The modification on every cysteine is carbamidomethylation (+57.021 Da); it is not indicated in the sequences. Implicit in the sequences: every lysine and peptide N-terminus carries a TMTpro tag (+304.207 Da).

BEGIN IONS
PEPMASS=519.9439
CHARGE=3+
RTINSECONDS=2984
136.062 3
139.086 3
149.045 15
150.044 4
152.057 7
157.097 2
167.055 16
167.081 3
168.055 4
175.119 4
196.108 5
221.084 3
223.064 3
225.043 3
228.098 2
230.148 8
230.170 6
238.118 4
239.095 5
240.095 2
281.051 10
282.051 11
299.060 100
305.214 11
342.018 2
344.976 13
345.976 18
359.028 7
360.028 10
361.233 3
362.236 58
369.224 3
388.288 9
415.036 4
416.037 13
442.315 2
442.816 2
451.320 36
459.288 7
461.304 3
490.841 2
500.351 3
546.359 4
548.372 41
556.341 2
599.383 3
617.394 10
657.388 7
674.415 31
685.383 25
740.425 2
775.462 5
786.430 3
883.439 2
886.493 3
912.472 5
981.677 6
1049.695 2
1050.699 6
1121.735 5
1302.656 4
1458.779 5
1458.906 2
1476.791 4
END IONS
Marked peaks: cleaved tag = 305.214, b1 = 362.236, y1 = 451.320, b2 = 459.288, y2 = 548.372, b3 = 556.341, y3-H3PO4 = 617.394, a4 = 657.388, y4-H3PO4 = 674.415, b4 = 685.383, y5-H3PO4 = 775.462, b5 = 786.430, b7-H3PO4 = 912.472
Top candidate: GPPETGS[+79.9663]PK
Confidence: secure, 99%
Modifications: phosphorylation on S7; Calculated mass: 1556.8097 Da; Backbone bonds with an ion: 7 of 8; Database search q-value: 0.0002; Taxon: Mus musculus; Observed mass: 1556.810 Da

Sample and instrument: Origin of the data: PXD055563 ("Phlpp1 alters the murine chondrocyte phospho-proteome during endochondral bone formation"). The sample comes from Mus musculus. The sample: material: chondrocytes; extract: phosphopeptide enriched (Fe-NTA); fraction: 06. Digestion protease: trypsin. The spectra were recorded on Orbitrap Fusion Lumos.